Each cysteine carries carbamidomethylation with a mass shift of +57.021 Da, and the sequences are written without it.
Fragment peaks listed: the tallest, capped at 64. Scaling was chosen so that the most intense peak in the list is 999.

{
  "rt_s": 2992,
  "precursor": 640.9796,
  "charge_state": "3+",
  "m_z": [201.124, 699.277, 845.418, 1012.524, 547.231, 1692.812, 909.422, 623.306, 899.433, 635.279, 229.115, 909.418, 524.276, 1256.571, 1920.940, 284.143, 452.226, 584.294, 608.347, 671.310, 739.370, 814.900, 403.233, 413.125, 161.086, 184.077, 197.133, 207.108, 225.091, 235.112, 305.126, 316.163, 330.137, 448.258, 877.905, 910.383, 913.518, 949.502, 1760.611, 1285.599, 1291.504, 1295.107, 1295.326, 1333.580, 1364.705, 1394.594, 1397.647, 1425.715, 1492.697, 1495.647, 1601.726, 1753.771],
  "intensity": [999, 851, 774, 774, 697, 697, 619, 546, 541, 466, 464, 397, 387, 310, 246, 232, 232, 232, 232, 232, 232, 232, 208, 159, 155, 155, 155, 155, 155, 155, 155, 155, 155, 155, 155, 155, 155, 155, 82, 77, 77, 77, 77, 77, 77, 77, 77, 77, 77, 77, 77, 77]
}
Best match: DLSLVHSM(ox)IPLGSCTM(ox)K - 90%
Formula: C80H137N21O27S3
Theoretical neutral mass: 1919.9155 Da
Mass error: +0.8 ppm
Explained intensity: 45%
Cleavages seen: 6 of 16
Peak assignments: a(2) 201.124; y(6) 699.277; y(8)-CH4SO 845.418; b(9) 1012.524; y(15) 1692.812; b(8) 899.433; y(6)-CH4SO 635.279; b(2) 229.115; y(8) 909.418; y(11) 1256.571; y(13) 1492.697

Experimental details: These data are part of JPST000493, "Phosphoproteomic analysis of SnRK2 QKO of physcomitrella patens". Experimental condition: organism: Physcomitrella patens. The protease here was trypsin. Instrument | TripleTOF 5600.